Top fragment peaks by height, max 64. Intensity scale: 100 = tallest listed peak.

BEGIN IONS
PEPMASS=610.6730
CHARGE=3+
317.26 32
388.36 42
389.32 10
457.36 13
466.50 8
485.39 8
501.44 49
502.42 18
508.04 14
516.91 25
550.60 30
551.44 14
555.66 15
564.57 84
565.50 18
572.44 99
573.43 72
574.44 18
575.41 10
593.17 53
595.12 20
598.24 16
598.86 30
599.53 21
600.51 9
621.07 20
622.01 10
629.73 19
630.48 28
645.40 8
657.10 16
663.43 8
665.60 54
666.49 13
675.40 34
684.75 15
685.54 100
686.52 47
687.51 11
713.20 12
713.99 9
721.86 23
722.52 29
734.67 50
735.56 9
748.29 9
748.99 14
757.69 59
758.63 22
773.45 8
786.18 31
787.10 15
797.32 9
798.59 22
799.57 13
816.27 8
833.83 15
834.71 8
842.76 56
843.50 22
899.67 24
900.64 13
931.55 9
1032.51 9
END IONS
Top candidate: KLNEGAC[Carbamidomethyl]SATLLALAGLK, probability 99%
Mods: carbamidomethylation on C7 | Theoretical neutral mass: 1829.0081 Da | Precursor error: -5.9 ppm | Explained intensity: 55% | Bonds covered: 11 of 17 | Species: Chlamydomonas reinhardtii | Stretches of unproven order: K1-E4, G5-C7, S8-A9
What each peak is:
y3: 317.26
y4: 388.36
y4 iso1: 389.32
a4 or b9-H2O++: 457.36
b9++: 466.50
b4: 485.39
y5: 501.44
y5 iso1: 502.42
b10++: 516.91
b11-H2O++: 564.57
y6: 572.44
b12-H2O++: 621.07
b13++: 665.60
y7: 685.54
y7 iso1: 686.52
b14++: 721.86
b15++: 757.69
b7: 773.45
b16++: 786.18
y8: 798.59
y8 iso1: 799.57
b17++: 842.76
y9: 899.67
y9 iso1: 900.64
b9: 931.55
b10: 1032.51

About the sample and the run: Sampled organism(s): Chlamydomonas reinhardtii. Recorded for this sample: run type: fraction series; strain: UTEX 2337 (cell wall-less); material: whole cells; extract: nuclear extract (CelLytic PN kit); method: size exclusion fractionation (BioSep-SEC-s4000), Orbitrap Fusion; fraction: 34. The digest was prepared with trypsin. Fragment tolerance: 0.5 m/z.